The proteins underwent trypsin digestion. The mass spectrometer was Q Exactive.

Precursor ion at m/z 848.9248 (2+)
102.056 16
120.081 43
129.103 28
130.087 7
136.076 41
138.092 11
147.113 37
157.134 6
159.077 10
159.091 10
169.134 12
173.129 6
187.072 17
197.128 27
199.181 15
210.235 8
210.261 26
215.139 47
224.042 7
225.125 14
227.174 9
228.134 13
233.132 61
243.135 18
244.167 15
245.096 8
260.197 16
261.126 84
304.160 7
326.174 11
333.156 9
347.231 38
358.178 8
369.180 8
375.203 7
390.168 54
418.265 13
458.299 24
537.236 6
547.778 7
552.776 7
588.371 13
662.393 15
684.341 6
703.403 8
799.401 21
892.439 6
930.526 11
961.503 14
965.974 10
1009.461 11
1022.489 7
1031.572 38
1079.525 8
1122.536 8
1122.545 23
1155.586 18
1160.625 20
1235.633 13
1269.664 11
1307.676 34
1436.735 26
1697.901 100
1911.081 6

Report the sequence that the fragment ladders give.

A precursor at m/z 848.9248 with charge 2+ means a neutral mass of 1695.835 Da.

Starting from water plus a proton (19.018), the y series reads from the C-terminus:
y1 147.113: +128.095 = K
y2 260.197: +113.084 = L/I
y3 347.231: +87.034 = S
y4 418.265: +71.034 = A
y6 588.371: +170.106 = a gap consistent with A + V, or G + L/I
y7 703.403: +115.032 = D
y9 930.526: +227.123 = a gap consistent with A + R, or L/I + N, or Q + V
y10 1031.572: +101.046 = T
y11 1160.625: +129.053 = E
y12 1307.676: +147.051 = F
y13 1436.735: +129.059 = E
Spacing between the final y ion and MH+: 260.11 = a gap consistent with L/I + M(+15.99), or P + Y

b series from the N-terminal end, starting value H+ (1.007):
b2 261.126: +260.119 = a gap consistent with L/I + M(+15.99), or P + Y
b3 390.168: +129.042 = E
b4 537.236: +147.068 = F

These singly charged ions give only part of the sequence: [260.119]EFET[227.123]D[170.106]ASLK. L is written for L/I.

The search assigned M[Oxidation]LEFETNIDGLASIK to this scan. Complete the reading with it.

260.119: M[Oxidation]L, 260.119 by calculation
227.123: NI, 227.127 by calculation
170.106: GL, 170.106 by calculation
Peptide mass: 1695.839 Da (calculated).

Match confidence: secure, 99%
Fragment ions: 102.06 imm(E); 120.08 imm(F); 129.10 y1-H2O; 130.09 y1-NH3; 147.11 y1; 159.08 int AS; 197.13 b2-CH4SO; 215.14 int LE-CO; 225.13 int LE-H2O; 228.13 int NI; 233.13 a2; 243.14 int LE; 260.20 y2; 261.13 b2; 347.23 y3; 390.17 b3; 418.27 y4; 537.24 b4; 588.37 y6; 703.40 y7; 930.53 y9; 1031.57 y10; 1160.63 y11; 1307.68 y12; 1436.74 y13